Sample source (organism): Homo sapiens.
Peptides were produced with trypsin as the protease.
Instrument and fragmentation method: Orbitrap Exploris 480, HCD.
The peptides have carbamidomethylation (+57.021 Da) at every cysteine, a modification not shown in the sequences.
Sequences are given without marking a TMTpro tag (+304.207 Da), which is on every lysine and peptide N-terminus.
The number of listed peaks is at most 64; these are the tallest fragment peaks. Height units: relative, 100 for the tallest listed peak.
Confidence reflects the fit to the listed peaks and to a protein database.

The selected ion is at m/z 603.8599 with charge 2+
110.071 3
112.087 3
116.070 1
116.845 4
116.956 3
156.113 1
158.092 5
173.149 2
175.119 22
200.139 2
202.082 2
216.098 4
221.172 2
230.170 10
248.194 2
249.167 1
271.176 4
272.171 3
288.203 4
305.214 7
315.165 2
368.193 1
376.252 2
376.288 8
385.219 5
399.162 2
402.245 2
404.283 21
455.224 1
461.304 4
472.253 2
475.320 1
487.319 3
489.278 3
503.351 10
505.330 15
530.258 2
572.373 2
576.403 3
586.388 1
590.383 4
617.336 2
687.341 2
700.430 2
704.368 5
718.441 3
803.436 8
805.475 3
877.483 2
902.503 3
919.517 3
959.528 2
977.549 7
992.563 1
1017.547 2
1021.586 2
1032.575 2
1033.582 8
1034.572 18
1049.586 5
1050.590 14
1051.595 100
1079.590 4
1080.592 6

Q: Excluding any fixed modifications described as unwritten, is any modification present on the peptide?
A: The answer is no.

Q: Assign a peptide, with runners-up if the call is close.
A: VVSQSNLR 99%

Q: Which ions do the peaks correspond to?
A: y1 = 175.119; y2 = 288.203; y3 = 402.245; y4 = 489.278; y5 = 617.336; y6 = 704.368; y7 = 803.436; b1 = 404.283; b2 = 503.351; b3 = 590.383; b4 = 718.441; b5 = 805.475; b6 = 919.517; y1-NH3 = 158.092; y2-NH3 = 271.176; y3-NH3 = 385.219; y4-NH3 = 472.253; y6-NH3 = 687.341; b3-H2O = 572.373; b4-H2O = 700.430; a1 = 376.288; int. VSQ = 315.165; imm. R-NH3 = 112.087; tag ion = 305.214

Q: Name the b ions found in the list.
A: b1, b2, b3, b4, b5 and b6.

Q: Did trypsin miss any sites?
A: Count: 0.